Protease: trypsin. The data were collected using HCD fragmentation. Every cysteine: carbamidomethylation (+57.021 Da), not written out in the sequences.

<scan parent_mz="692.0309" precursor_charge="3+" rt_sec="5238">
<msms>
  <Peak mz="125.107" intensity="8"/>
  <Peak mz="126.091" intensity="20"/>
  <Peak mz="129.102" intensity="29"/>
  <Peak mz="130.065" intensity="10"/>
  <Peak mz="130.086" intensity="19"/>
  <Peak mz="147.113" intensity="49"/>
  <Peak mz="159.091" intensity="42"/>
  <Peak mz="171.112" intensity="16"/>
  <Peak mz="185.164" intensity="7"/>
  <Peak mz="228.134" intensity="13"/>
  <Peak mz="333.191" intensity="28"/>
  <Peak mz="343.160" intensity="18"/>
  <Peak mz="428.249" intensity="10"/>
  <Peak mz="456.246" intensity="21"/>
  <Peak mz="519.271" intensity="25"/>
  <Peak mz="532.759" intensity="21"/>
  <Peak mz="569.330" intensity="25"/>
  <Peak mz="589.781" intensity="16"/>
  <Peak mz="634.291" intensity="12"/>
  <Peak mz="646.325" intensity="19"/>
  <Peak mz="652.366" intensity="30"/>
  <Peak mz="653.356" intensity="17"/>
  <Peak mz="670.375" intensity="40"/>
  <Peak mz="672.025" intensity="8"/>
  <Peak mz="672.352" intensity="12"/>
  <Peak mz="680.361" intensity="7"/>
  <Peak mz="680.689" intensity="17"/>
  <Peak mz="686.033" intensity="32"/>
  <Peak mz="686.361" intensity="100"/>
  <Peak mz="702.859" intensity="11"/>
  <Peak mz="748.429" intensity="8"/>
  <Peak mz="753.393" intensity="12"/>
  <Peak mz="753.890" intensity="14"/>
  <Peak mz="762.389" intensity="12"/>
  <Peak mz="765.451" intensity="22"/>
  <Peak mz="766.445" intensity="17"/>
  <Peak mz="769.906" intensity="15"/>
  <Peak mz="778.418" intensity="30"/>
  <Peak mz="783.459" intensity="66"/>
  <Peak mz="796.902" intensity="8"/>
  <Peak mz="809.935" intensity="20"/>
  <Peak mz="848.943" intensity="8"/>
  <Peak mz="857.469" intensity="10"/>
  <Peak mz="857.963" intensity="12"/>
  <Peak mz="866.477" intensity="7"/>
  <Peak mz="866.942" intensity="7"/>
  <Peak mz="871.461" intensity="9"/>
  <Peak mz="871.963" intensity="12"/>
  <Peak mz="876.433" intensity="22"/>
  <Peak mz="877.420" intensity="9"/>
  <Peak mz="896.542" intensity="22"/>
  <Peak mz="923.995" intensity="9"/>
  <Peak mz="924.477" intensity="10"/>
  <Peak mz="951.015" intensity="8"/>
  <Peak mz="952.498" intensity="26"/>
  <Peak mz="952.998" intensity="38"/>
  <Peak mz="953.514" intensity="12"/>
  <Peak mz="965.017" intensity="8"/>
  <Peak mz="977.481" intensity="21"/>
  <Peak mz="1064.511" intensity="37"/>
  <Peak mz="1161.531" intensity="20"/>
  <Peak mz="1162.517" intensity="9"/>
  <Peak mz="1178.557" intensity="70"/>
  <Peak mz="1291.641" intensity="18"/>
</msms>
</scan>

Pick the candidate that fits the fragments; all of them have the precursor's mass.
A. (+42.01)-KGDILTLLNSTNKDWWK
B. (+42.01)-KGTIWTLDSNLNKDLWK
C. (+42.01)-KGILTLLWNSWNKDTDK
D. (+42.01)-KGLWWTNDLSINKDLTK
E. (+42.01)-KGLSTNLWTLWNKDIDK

A
The b and y ion matches total 29 for A, 7 for B, 5 for C, 5 for D and 6 for E.

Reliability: 99%
Fragment matches:
129.102: y1-18
130.086: y1-17
147.113: y1
159.091: imm W
171.112: b1
228.134: b2
333.191: y2
343.160: b3
428.249: a4
456.246: b4
519.271: y3
532.759: y8(2+)
569.330: b5
589.781: y9(2+)
634.291: y4
646.325: y10(2+)
652.366: b6-18
670.375: b6
686.033: prec-18(3+)
686.361: prec-17(3+)
702.859: y11(2+)
753.393: y12(2+)
753.890: y12(2+) iso1
762.389: y5
765.451: b7-18
769.906: b14-17(2+)
778.418: b14(2+)
783.459: b7
809.935: y13(2+)
857.469: y14-18(2+)
857.963: y14-17(2+)
866.477: y14(2+)
871.461: b15(2+)
871.963: b15(2+) iso1
876.433: y6
896.542: b8
923.995: y15(2+)
952.498: y16(2+)
952.998: y16(2+) iso1
977.481: y7
1064.511: y8
1161.531: y9-17
1178.557: y9
1291.641: y10